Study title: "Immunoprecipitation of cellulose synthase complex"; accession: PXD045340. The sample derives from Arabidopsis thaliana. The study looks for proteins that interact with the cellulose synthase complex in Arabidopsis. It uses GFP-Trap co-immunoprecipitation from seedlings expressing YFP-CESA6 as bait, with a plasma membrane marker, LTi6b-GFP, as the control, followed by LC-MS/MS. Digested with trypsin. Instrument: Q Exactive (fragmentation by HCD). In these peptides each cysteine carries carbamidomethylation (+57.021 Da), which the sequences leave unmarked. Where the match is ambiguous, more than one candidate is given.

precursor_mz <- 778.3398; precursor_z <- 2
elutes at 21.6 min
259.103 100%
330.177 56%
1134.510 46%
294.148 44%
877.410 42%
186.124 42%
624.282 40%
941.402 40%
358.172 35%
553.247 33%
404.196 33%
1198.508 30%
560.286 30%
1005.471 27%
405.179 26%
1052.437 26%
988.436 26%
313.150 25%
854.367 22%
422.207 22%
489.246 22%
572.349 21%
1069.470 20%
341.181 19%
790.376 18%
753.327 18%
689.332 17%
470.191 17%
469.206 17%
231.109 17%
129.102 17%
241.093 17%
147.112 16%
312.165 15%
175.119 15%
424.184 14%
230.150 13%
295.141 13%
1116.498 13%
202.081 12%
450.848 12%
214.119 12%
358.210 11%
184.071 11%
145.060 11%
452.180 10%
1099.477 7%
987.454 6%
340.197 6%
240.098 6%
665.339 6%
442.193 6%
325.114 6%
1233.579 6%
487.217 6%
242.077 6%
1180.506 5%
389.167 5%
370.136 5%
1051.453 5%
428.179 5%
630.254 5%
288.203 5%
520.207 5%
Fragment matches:
* 129.10 = y1-H2O+
* 145.06 = b2+
* 147.11 = y1+
* 184.07 = SN-H2O internal
* 186.12 = NV-CO internal
* 202.08 = SN internal
* 214.12 = NV internal
* 230.15 = y2-CH4SO+
* 231.11 = a3+
* 241.09 = b3-H2O+
* 242.08 = b3-NH3+
* 259.10 = b3+
* 294.15 = y2+
* 330.18 = a4+
* 358.17 = b4+
* 358.21 = y3-CH4SO+
* 389.17 = STEA internal
* 404.20 = y3-H2O+
* 405.18 = y3-NH3+
* 422.21 = y3+
* 469.21 = b5-H2O+
* 470.19 = b5-NH3+
* 487.22 = b5+
* 489.25 = y4-CH4SO+
* 553.25 = y4+
* 560.29 = y5-CH4SO+
* 624.28 = y5+
* 689.33 = y6-CH4SO+
* 753.33 = y6+
* 790.38 = y7-CH4SO+
* 854.37 = y7+
* 877.41 = y8-CH4SO+
* 941.40 = y8+
* 1005.47 = y9-CH4SO+
* 1051.45 = y9-H2O+
* 1052.44 = y9-NH3+
* 1069.47 = y9+
* 1134.51 = y10-CH4SO+
* 1180.51 = y10-H2O+
* 1198.51 = y10+
* 1233.58 = y11-CH4SO+
Assignment: GSNVEQSTEAMQM[Oxidation]K
Certainty: 99%
Lower-ranked matches: none close
Modified residues: oxidation on M13
Calculated mass: 1554.6654 Da
Precursor error: -0.2 ppm
Share of listed intensity explained: 80%
Cleavages seen: 12 of 13
Neutral mass: 1554.665 Da